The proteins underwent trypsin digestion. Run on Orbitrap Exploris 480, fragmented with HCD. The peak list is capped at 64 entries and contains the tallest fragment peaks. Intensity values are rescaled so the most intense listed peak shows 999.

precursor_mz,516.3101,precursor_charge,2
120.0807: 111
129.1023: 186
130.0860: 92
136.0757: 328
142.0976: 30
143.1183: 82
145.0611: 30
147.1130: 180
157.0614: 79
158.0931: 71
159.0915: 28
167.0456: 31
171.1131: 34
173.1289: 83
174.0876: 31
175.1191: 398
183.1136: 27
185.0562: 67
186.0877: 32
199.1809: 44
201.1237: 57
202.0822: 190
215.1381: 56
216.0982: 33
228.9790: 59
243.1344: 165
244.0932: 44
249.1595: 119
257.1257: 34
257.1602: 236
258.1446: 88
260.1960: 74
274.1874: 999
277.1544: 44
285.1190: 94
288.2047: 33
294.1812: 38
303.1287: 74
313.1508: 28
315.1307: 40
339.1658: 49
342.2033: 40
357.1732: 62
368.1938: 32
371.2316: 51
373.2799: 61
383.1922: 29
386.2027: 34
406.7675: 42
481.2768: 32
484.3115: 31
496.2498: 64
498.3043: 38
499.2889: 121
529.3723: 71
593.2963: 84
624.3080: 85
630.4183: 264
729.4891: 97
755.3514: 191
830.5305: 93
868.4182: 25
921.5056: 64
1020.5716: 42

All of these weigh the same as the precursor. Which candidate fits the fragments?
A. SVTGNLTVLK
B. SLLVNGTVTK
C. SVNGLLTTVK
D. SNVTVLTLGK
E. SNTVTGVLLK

Answer: E
Matched b and y ions per candidate: 2 for A, 2 for B, 1 for C, 4 for D and 9 for E.

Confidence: very high
Labelled peaks: 129.1023: y1-H2O | 130.0860: y1-NH3 | 147.1130: y1 | 174.0876: a2 | 185.0562: b2-NH3 | 202.0822: b2 | 258.1446: internal VTG | 260.1960: y2 | 285.1190: b3-H2O | 303.1287: b3 | 371.2316: internal TGVL | 373.2799: y3 | 406.7675: y8-H2O++ | 529.3723: y5 | 630.4183: y6 | 729.4891: y7 | 830.5305: y8